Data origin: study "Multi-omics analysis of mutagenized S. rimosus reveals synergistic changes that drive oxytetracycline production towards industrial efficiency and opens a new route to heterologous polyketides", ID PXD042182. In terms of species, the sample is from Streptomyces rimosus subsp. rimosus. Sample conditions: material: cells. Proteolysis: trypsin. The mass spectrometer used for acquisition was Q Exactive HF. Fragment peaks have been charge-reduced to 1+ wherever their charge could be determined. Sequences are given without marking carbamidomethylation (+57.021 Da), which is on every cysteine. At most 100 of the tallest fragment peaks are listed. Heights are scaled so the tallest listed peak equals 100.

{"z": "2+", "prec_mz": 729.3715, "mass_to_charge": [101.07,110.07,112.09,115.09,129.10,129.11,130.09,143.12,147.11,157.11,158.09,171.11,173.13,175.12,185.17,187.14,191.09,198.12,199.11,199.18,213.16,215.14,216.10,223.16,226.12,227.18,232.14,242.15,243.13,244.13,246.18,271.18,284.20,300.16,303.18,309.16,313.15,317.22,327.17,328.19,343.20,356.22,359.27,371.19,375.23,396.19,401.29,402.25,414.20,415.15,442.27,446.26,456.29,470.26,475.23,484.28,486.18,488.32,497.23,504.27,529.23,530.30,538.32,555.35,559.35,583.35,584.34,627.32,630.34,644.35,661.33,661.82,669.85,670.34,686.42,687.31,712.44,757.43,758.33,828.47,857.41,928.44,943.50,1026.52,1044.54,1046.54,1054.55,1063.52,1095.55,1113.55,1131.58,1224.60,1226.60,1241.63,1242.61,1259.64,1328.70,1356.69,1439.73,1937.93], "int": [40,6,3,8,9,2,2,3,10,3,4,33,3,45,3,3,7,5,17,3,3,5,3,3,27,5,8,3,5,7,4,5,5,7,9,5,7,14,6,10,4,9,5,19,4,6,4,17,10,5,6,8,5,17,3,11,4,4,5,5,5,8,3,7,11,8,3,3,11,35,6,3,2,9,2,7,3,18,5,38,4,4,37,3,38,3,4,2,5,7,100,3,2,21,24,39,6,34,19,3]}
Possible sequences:
#1 TPQSTDALNQVQR (0.99)
Mods: none | Chemical formula: C59H100N20O23 | Calculated monoisotopic mass: 1456.7270 Da | Explained intensity: 64% | Backbone bonds with an ion: 12 of 12 | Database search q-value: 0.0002 | Protein: CCA-adding enzyme (cca, A0ABY3Z3M4) | Residues: 16-28 | Protein's organism: Streptomyces rimosus
Peak labels: 175.12 = y1, 303.18 = y2, 402.25 = y3, 530.30 = y4, 644.35 = y5, 757.43 = y6, 828.47 = y7, 943.50 = y8, 1044.54 = y9, 1131.58 = y10, 1259.64 = y11, 1356.69 = y12, 199.11 = b2, 327.17 = b3, 414.20 = b4, 928.44 = b9, 157.11 = y1-H2O, 158.09 = y1-NH3, 627.32 = y5-NH3, 1241.63 = y11-H2O, 1242.61 = y11-NH3, 669.85 = y12-H2O 2+, 670.34 = y12-NH3 2+, 309.16 = b3-H2O, 396.19 = b4-H2O, 497.23 = b5-H2O, 171.11 = a2, 198.12 = internal-PQ-CO, 216.10 = internal-QS, 226.12 = internal-PQ, 300.16 = internal-DAL, 313.15 = internal-PQS, 529.23 = internal-PQSTD, 101.07 = immonium Q, 112.09 = immonium R-NH3, 129.11 = immonium R